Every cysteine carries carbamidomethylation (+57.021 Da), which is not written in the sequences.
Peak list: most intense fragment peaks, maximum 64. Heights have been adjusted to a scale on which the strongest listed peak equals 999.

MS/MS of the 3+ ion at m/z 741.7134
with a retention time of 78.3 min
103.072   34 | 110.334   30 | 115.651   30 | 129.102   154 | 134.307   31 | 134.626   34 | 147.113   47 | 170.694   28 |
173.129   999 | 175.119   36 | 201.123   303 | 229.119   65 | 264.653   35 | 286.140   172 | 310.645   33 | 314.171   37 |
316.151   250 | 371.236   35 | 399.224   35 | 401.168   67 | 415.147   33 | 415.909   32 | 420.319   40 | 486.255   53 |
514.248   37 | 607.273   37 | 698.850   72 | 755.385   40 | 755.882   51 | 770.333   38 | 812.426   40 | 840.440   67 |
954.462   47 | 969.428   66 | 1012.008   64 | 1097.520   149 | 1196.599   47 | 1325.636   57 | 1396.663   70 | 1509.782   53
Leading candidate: SLDLDGIIAEVKAQYEEMAK 0.99
Elemental formula: C97H159N23O34S | Precursor error: +1.9 ppm | Share of listed intensity explained: 83% | Backbone bonds with an ion: 12 of 19 | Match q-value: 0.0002 | Protein: Keratin, type II cytoskeletal 7 (KRT7, P08729) | Residues: 254-273 | Organism: Homo sapiens | Observed mass: 2222.118 Da | Order not fixed by the main ion series: S1-L2, L4-D5, G6-I7, A13-Q14, E16-A19
Labelled peaks:
m/z 147.113: y1
m/z 607.273: y5
m/z 770.333: y6
m/z 969.428: y8
m/z 1097.520: y9
m/z 1196.599: y10
m/z 1325.636: y11
m/z 1396.663: y12
m/z 698.850: y12++
m/z 1509.782: y13
m/z 755.385: y13++
m/z 840.440: y15++
m/z 1012.008: y18++
m/z 201.123: b2
m/z 316.151: b3
m/z 129.102: y1-H2O
m/z 173.129: a2
m/z 229.119: int LD
m/z 286.140: int LDG
m/z 314.171: int IAE
m/z 399.224: int LDGI
m/z 401.168: int DLDG
m/z 755.882: y13++ iso1

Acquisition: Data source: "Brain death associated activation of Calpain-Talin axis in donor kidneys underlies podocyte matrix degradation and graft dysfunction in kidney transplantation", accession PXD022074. The sample under study is from Homo sapiens. Protein cleavage by trypsin. The instrument was Q Exactive HF.